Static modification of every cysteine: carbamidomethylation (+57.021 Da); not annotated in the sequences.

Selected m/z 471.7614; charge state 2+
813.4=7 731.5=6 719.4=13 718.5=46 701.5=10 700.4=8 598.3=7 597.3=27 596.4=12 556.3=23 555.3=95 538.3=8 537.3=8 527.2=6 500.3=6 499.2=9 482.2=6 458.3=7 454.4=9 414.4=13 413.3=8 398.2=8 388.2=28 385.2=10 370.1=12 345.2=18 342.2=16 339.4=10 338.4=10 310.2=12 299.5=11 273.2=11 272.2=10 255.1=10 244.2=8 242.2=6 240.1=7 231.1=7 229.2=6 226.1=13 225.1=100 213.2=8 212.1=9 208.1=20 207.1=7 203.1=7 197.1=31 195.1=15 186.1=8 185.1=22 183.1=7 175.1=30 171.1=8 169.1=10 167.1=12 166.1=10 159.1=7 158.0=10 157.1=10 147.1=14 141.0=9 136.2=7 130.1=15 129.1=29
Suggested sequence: SHYPVLAR (0.99)
Modified residues: none
Formula: C43H67N13O11
Theoretical neutral mass: 941.5083 Da
Bond coverage: 4 of 7
From protein: Oxidoreductase, molybdopterin-binding subunit (MSMEG_0685, A0QQA5)
Residues: 86-93
Organism: Mycolicibacterium smegmatis
Neutral mass: 941.508 Da
Residues the ladder does not order: S1-H2, V5-A7
What each peak is: b2+ (225.1), y5+ (555.3), y6+ (718.5), a2+ (197.1), y1+ (175.1), b3+ (388.2), y5+ isotope (556.3), y6+ isotope (719.4), b3-H2O+ (370.1), y6-NH3+ (701.5), immonium Y (136.2), y4+ (458.3), b2-H2O+ (207.1), y2-NH3+ (229.2)

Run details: The sample analysed here came from Mycolicibacterium smegmatis. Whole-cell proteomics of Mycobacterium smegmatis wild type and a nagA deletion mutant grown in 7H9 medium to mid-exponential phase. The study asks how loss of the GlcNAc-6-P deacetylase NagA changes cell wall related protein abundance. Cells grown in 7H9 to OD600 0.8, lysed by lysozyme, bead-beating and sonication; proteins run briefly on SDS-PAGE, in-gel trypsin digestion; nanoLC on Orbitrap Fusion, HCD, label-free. Sample conditions: material: whole cells; medium: Middlebrook 7H9; time: mid-exponential phase (OD600 0.8); genotype: nagA deletion mutant. The peptides result from digestion with trypsin. Acquisition instrument: Orbitrap Fusion. The fragment scans are low resolution (about ±0.5 m/z).